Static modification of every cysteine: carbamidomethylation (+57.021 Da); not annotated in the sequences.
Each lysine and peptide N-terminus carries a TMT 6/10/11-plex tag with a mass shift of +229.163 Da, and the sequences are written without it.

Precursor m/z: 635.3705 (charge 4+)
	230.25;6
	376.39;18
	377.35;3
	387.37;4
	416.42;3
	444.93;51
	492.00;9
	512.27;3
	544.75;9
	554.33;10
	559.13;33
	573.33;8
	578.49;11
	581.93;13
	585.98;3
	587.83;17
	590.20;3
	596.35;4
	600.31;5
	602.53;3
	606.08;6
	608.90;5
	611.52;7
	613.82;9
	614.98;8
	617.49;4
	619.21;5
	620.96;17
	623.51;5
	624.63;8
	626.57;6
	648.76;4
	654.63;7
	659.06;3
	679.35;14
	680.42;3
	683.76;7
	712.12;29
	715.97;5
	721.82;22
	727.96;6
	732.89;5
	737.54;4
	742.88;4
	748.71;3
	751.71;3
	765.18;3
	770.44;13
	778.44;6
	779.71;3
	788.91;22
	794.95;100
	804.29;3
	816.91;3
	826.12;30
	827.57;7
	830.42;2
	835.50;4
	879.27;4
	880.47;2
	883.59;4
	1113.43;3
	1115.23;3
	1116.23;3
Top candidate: GKEDLDKWTVTSDK 0.99
Molecular formula: C102[13C]16H192N22[15N]4O34
Precursor mass error: +0.6 ppm
Matched intensity: 44%
Bond coverage: 9 of 13
Protein: Complex I intermediate-associated protein 30, mitochondrial (NDUFAF1, Q9Y375)
Protein positions: 129-142
Species: Homo sapiens
Observed mass: 2537.453 Da
Assignments: 376.39 (y1+), 377.35 (y1+ isotope), 444.93 (b4++), 554.33 (b8+++), 559.13 (b6++), 578.49 (y3+), 587.83 (b9+++), 620.96 (b10+++), 679.35 (y4+), 680.42 (y4+ isotope), 712.12 (y8++), 721.82 (b13+++), 737.54 (b7++), 778.44 (y5+), 826.12 (y10++), 883.59 (y11++)

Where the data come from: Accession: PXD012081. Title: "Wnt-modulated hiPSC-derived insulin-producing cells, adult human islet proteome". In terms of species, the sample is from Homo sapiens. Sample conditions: run type: fraction series; material: hiPSC-derived pancreatic endocrine cells and adult pancreatic islets (mixed in TMT pool); extract: basic pH reversed-phase peptide fraction. The protein sample was treated with trypsin for digestion. MS instrument: Orbitrap Fusion | fragmentation: CID. Fragment masses are of low resolution, good to about 0.5 m/z.